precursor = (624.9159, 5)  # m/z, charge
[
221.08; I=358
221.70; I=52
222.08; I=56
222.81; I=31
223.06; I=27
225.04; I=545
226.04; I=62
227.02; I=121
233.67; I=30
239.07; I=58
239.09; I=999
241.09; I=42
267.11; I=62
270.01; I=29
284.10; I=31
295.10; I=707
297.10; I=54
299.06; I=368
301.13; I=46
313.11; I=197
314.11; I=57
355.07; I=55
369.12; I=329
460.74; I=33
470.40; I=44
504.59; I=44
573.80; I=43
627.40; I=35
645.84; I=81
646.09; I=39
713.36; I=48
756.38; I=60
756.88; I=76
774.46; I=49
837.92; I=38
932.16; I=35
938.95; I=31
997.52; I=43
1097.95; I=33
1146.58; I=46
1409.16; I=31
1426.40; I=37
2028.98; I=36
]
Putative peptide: NGTGPDFREFVLIYHEVGDEAFRPLNK 60%
Peak annotations: 627.40 = y5, 774.46 = y6, 1146.58 = y10, 573.80 = y10++, 756.38 = y13++, 504.59 = y13+++, 837.92 = y14++, 313.11 = b4-NH3, 756.88 = y13++ 13C

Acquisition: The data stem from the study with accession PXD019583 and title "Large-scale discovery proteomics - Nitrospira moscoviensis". The sample comes from Nitrospira moscoviensis. Sample conditions: run type: fraction series; strain: M-1; genome: NZ_CP011801.1; material: cells; medium: NOB mineral salts medium with nitrite; setting: membrane bioreactor, steady state; extract: soluble protein fraction, high pH reversed-phase fractionated; fraction: high pH fraction 7. Digestion protease: trypsin. Instrument used: Q Exactive.